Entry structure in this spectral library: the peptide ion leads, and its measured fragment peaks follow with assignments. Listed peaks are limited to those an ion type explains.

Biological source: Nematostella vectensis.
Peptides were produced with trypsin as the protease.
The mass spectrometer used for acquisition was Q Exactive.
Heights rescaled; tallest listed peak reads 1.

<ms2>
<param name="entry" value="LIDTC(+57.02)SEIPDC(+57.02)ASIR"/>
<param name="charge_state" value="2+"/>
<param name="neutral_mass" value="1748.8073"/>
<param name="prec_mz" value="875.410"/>
<peak_mz>133.043 175.118 199.180 217.081 227.174 262.085 312.153 330.164 342.201 359.100 373.114 377.111 443.249 531.183 606.300 801.348 818.379 931.463 1060.506 1147.537 1307.568 1408.614 1523.641</peak_mz>
<intensity>0.102 0.230 0.488 0.145 0.160 0.061 0.040 0.048 0.110 0.136 0.046 0.115 0.053 0.049 0.381 0.081 1.000 0.239 0.135 0.265 0.144 0.088 0.161</intensity>
<label>"Imm-C(cam)" "y1" "a2" "int. DT" "b2" "int. TC(+57.02)" "int. IDT-H2O" "int. IDT" "b3" "int. DTC(+57.02)-H2O" "int. PDC(+57.02)" "int. DTC(+57.02)" "b4" "int. PDC(+57.02)AS" "y5" "b7-H2O" "y7" "y8" "y9" "y10" "y11" "y12" "y13"</label>
</ms2>
How sure: 99%

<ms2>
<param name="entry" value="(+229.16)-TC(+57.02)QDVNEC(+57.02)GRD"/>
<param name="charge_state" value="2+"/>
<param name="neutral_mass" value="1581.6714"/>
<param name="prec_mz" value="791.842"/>
<peak_mz>112.087 133.043 230.169 244.092 273.118 303.222 331.217 347.166 490.170 491.247 507.197 591.311 619.305 636.239 733.256 750.281 833.400 849.349 947.440 964.375 1048.490 1076.485 1092.433 1236.515 1252.464 1431.625 1449.637</peak_mz>
<intensity>0.128 0.211 0.826 0.110 0.257 0.198 0.374 0.144 0.160 0.187 0.467 0.101 0.165 0.095 0.111 0.182 0.389 1.000 0.353 0.165 0.158 0.414 0.126 0.114 0.312 0.103 0.335</intensity>
<label>"Imm-R-NH3" "Imm-C(cam)" "intact tag" "int. QD" "y2-NH3" "a1" "b1" "y3" "y4-NH3" "b2" "y4" "a3" "b3" "y5" "y6-NH3" "y6" "b5" "y7" "b6" "y8" "a7" "b7" "y9" "b8" "y10" "b10-H2O" "b10"</label>
</ms2>
How sure: 99%

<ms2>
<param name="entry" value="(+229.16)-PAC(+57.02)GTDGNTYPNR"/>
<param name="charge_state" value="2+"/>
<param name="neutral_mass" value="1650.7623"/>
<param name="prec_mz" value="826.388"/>
<peak_mz>112.087 136.075 175.118 212.102 230.170 272.134 369.187 370.264 386.213 398.259 530.294 549.277 558.289 615.311 716.358 821.387 831.384 888.404 1002.448 1075.501 1085.485 1094.483 1103.495 1238.565 1248.547 1254.513 1266.560 1325.550</peak_mz>
<intensity>0.084 0.225 0.371 0.150 0.934 0.135 0.452 0.150 0.268 0.240 0.078 0.124 0.137 0.061 0.070 1.000 0.530 0.072 0.165 0.060 0.195 0.141 0.321 0.114 0.063 0.148 0.198 0.115</intensity>
<label>"Imm-R-NH3" "Imm-Y" "y1" "int. PN" "intact tag" "y2-NH3" "y3-NH3" "a2" "y3" "b2" "a3" "y4" "b3" "b4" "b5" "y7" "b6" "b7" "b8" "a9" "b9-H2O" "y10" "b9" "a10" "b10-H2O" "y11" "b10" "y12"</label>
</ms2>
How sure: 99%

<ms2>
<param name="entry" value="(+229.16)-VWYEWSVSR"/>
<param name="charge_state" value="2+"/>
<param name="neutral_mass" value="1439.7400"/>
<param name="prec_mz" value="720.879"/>
<peak_mz>112.087 136.075 158.092 175.119 230.170 245.124 301.243 329.238 515.317 634.328 678.378 712.368 807.422 926.433 1112.512</peak_mz>
<intensity>0.067 0.260 0.080 0.331 1.000 0.109 0.233 0.273 0.095 0.109 0.056 0.067 0.137 0.060 0.100</intensity>
<label>"Imm-R-NH3" "Imm-Y" "y1-NH3" "y1" "intact tag" "y2-NH3" "a1" "b1" "b2" "y5" "b3" "parent-NH3^2+" "b4" "y7" "y8"</label>
</ms2>
How sure: 99%